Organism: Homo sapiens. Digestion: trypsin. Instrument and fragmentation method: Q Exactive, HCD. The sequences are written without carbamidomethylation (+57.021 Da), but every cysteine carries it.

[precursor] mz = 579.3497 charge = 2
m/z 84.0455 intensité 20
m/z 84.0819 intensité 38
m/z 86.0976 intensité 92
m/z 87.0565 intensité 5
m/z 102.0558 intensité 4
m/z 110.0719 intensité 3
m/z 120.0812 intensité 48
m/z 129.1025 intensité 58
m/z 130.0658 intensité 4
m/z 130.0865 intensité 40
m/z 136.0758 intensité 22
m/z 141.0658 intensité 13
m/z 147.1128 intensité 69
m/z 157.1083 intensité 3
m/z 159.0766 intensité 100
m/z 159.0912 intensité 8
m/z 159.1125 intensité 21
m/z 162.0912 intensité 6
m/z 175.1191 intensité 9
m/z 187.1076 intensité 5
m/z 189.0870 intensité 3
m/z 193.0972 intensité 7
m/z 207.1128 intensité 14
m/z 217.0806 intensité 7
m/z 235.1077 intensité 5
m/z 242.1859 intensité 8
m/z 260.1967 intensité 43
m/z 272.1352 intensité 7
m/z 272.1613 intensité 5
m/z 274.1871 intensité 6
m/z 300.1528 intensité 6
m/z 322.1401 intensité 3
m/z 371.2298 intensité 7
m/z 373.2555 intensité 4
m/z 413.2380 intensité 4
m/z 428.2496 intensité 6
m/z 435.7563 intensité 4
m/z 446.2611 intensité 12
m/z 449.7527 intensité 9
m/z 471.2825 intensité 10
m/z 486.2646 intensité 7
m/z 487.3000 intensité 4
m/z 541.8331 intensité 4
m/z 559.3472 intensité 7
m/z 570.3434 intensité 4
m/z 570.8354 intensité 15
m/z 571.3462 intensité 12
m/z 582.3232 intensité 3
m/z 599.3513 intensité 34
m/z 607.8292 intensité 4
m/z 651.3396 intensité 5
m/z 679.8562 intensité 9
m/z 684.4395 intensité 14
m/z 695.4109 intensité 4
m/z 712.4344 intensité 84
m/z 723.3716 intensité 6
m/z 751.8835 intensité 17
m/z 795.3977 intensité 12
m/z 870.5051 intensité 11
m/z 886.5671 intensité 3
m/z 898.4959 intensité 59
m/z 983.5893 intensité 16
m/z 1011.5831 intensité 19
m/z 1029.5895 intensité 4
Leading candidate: SLRELLEGLK, probability 70% or something else, probability 30%
Annotated peaks: y1 = 147.1128; y2 = 260.1967; y4 = 446.2611; y5 = 559.3472; b4 = 486.2646; b5 = 599.3513; b6 = 712.4344; b8 = 898.4959; b8++ = 449.7527; b9 = 1011.5831; y1-H2O = 129.1025; y1-NH3 = 130.0865; y2-H2O = 242.1859; y4-H2O = 428.2496; b5-NH3 = 582.3232; b6-NH3 = 695.4109; a6 = 684.4395; a8 = 870.5051; a9 = 983.5893; p-H2O++ = 570.3434; p-NH3++ = 570.8354; internal LEG = 300.1528; internal LLEG = 413.2380; E-H2O immonium = 84.0455; K-NH3 immonium = 84.0819; L/I immonium = 86.0976; E immonium = 102.0558